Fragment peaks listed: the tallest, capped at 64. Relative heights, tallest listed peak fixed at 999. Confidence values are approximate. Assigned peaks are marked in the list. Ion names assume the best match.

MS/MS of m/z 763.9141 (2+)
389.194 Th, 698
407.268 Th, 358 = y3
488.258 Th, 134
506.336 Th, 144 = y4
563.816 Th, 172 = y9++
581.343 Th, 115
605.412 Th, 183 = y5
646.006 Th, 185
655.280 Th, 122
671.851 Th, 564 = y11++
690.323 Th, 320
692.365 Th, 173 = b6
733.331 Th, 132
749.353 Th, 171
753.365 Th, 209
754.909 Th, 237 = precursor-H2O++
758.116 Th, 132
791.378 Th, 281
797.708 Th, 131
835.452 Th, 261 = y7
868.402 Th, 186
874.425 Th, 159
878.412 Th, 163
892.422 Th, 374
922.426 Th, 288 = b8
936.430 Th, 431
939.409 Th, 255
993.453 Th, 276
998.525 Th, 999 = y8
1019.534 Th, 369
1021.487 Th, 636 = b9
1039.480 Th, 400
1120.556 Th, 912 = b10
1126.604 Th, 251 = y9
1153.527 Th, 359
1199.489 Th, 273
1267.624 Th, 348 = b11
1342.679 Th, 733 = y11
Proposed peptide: ALSEKYDDVVFLK
Confidence in the match: 0.99
Monoisotopic mass: 1525.8028 Da
Mass error: +7.1 ppm
Explained intensity: 52%
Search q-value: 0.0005
Measured neutral mass: 1525.814 Da

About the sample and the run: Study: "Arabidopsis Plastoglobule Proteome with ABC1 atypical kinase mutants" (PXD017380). Sample source (organism): Arabidopsis thaliana. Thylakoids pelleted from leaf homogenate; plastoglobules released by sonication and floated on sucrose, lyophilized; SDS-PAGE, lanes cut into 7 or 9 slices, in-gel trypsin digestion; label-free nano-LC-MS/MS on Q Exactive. Recorded for this sample: strain: Col-0; time: 2.5 weeks growth; medium: soil, 16 hour photoperiod. The enzyme used for digestion was trypsin. Acquisition was done on Q Exactive.